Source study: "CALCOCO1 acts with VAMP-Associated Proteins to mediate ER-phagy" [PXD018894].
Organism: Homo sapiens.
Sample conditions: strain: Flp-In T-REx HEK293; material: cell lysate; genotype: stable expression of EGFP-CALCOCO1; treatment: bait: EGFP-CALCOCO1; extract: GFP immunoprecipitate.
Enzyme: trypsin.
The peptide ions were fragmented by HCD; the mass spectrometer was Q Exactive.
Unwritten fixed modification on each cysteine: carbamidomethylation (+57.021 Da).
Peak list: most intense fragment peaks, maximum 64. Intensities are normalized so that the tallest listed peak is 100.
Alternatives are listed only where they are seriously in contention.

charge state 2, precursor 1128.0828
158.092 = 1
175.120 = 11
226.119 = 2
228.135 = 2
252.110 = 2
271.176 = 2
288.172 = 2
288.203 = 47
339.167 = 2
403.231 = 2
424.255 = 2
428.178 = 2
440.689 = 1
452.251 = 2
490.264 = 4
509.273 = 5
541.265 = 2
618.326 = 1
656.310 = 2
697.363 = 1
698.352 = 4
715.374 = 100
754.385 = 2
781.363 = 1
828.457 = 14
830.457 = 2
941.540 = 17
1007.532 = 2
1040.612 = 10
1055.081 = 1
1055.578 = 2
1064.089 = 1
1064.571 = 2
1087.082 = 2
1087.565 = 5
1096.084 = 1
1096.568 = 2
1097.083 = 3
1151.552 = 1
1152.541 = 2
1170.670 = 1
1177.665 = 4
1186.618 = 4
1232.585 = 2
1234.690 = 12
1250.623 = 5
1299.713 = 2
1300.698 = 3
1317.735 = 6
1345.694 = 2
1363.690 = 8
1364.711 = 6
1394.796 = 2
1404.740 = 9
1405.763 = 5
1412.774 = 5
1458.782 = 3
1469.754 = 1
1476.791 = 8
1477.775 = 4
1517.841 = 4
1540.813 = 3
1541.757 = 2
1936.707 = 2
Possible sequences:
1) ELGGLGM[Oxidation]LSM[Oxidation]GHVLIPQSDLR 99%
Modified residues: oxidation on M7 and oxidation on M10
Formula: C96H163N27O31S2
Monoisotopic mass: 2254.1450 Da
Species: Homo sapiens
Precursor neutral mass: 2254.151 Da
Peaks accounted for: y1-NH3 at 158.092 | y1 at 175.120 | PQ internal at 226.119 | LGG internal at 228.135 | y2-NH3 at 271.176 | y2 at 288.203 | b4-H2O at 339.167 | y3 at 403.231 | PQSD internal at 428.178 | b5-H2O at 452.251 | y4 at 490.264 | b6-H2O at 509.273 | PQSDL internal at 541.265 | y5 at 618.326 | b7-H2O at 656.310 | y6-H2O at 697.363 | y6-NH3 at 698.352 | y6 at 715.374 | y7 at 828.457 | y8 at 941.540 | y9 at 1040.612 | prec-CH4SO^2+ at 1096.084 | b12-CH4SO at 1151.552 | y10 at 1177.665 | y11 at 1234.690 | b13-CH4SO at 1250.623 | y12-CH4SO at 1317.735 | y12-NH3 at 1364.711 | b15-CH4SO at 1476.791 | y14-CH4SO at 1517.841